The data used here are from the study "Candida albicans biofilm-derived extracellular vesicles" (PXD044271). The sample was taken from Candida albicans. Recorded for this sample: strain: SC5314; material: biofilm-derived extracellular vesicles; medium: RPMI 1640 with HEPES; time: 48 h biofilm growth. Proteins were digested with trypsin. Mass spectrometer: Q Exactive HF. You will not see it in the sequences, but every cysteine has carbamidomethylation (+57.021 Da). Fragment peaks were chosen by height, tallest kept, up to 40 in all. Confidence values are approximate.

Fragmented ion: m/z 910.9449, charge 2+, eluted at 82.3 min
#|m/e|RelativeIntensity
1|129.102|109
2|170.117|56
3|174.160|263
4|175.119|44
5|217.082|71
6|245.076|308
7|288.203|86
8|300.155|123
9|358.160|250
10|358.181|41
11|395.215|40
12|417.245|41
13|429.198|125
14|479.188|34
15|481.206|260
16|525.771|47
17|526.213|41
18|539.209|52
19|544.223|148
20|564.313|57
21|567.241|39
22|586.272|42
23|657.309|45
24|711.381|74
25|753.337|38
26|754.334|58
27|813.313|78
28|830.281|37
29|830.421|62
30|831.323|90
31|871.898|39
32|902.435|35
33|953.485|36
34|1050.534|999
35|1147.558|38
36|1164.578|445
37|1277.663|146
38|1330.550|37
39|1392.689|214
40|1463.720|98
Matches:
1. DELADLNPNQFFEIR, firm
Molecular formula: C81H121N21O27
Precursor error: +0.6 ppm
Matched intensity: 72%
Backbone bonds with an ion: 12 of 14
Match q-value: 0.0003
Residues the ladder does not order: D1-E2, N9-Q10
Annotation:
175.119: y1
288.203: y2
417.245: y3
564.313: y4
711.381: y5
953.485: y7
1050.534: y8
525.771: y8++
1164.578: y9
1277.663: y10
1392.689: y11
1463.720: y12
245.076: b2
358.160: b3
429.198: b4
544.223: b5
657.309: b6
1147.558: y9-NH3
526.213: b5-H2O
753.337: b7-H2O
217.082: a2
902.435: precursor-NH3++
300.155: internal-LAD